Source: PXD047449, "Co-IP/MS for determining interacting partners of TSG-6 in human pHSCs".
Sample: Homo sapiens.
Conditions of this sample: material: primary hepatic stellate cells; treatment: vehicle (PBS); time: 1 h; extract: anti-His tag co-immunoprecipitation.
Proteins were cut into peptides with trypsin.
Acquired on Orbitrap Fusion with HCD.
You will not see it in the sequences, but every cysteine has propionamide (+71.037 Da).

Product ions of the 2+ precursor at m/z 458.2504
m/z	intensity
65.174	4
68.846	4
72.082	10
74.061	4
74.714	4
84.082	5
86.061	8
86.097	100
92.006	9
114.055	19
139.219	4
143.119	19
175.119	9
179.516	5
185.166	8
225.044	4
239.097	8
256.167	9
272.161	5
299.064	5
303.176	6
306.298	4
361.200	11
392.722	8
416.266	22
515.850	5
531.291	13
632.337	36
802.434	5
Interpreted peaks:
  74.061 T immonium
  86.061 a1
  86.097 L/I immonium
  114.055 b1
  175.119 y1
  256.167 a3
  272.161 int(GLT)
  303.176 y2
  392.722 y7-H2O++
  416.266 y3
  531.291 y4
  632.337 y5
  802.434 y7
Candidates, best first:
  (+42.01)-AGLTDLQR	secure, 99%
Formula: C38H66N12O14
Mass error: +4.5 ppm
Explained intensity: 70%
Bonds covered: 6 of 7
Source protein: Dynactin subunit 3 (DCTN3, O75935)
Protein positions: 2-9
Neutral mass: 914.486 Da